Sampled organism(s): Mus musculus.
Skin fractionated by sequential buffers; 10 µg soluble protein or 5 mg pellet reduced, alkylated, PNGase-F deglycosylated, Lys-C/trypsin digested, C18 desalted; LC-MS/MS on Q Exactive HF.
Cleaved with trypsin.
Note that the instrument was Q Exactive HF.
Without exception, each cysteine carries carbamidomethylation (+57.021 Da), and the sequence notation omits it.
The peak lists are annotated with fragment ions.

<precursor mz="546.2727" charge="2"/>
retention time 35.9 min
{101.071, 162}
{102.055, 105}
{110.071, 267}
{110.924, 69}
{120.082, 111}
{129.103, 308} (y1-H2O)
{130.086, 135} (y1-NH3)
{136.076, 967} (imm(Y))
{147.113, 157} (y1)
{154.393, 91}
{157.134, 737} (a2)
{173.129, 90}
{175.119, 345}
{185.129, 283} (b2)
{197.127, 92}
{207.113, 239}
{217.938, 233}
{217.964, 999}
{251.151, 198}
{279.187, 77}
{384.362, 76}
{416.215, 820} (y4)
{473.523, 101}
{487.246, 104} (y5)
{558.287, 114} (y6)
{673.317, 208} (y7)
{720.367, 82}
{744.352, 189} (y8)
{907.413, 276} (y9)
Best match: ALYADAAPGDK [very high, 99%]
Mods: none; Mass error: +1.2 ppm; Explained intensity: 56%; Organism: Mus musculus; Residues the ladder does not order: A1-L2, P8-D10